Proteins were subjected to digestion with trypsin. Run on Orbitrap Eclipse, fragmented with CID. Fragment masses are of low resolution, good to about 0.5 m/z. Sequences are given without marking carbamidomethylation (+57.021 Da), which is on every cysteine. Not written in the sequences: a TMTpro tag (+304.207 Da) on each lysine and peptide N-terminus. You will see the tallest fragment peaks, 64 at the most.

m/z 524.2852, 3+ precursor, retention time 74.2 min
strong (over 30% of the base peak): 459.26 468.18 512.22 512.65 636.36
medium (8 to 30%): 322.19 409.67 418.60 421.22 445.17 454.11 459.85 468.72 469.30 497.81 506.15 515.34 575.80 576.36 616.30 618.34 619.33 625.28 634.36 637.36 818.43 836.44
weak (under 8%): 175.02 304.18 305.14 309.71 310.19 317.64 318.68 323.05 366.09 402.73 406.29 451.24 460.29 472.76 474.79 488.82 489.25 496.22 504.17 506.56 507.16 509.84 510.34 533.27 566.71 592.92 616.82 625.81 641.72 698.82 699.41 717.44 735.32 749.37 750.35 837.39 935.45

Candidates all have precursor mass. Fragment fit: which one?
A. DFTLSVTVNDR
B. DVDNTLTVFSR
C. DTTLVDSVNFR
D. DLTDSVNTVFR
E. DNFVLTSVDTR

DLTDSVNTVFR, choice D. In terms of matched b and y ions, the counts are 2 for A, 6 for B, 7 for C, 13 for D and 2 for E.

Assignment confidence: 99%
Annotated peaks: {"459.26": "b(6)-H2O++", "636.36": "y(5)", "468.18": "b(6)++", "618.34": "y(5)-H2O", "575.80": "b(8)++", "322.19": "y(2)", "625.28": "b(9)++", "616.30": "b(3)-H2O or b(9)-H2O++", "515.34": "b(2)-H2O", "836.44": "b(5)", "637.36": "y(5) M+1", "418.60": "b(5)++", "421.22": "y(3)", "818.43": "b(5)-H2O", "409.67": "b(5)-H2O++", "634.36": "b(3)", "749.37": "b(4)", "304.18": "y(2)-H2O", "533.27": "b(2)", "935.45": "b(6)", "175.02": "y(1)", "837.39": "b(5) M+1", "735.32": "y(6)", "750.35": "b(4) M+1"}